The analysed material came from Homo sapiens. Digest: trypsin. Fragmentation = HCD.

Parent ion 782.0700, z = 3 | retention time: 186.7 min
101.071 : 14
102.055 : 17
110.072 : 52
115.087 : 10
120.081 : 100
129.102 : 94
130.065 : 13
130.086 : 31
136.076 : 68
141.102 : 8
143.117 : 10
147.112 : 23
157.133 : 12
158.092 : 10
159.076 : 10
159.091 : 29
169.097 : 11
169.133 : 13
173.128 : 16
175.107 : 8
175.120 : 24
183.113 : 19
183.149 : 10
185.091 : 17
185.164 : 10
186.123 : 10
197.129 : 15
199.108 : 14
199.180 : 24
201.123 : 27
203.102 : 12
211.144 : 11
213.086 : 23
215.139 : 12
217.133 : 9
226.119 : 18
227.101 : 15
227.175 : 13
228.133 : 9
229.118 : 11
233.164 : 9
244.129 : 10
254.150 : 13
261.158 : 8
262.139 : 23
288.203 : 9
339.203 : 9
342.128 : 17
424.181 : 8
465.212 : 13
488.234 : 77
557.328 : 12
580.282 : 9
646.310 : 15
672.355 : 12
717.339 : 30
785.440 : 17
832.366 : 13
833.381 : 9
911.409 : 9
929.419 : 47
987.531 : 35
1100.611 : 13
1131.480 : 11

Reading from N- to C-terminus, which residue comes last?
Lysine, K.

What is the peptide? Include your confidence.
  TTLDKSLLDIISDPDAGTPEDK (0.90)

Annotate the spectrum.
129.10 y1-H2O | 488.23 y4 | 929.42 y9 | 987.53 b9 | 130.09 y1-NH3 | 717.34 y7 | 147.11 y1 | 262.14 y2 | 342.13 int. PED | 102.06 imm. E | 185.09 b2-H2O | 832.37 y8 | 465.21 y9^2+ | 1100.61 b10 | 203.10 b2 | 1131.48 y11 | 244.13 y2-H2O | 911.41 y9-H2O | 175.11 a2

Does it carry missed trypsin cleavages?
Yes, 1: after K5.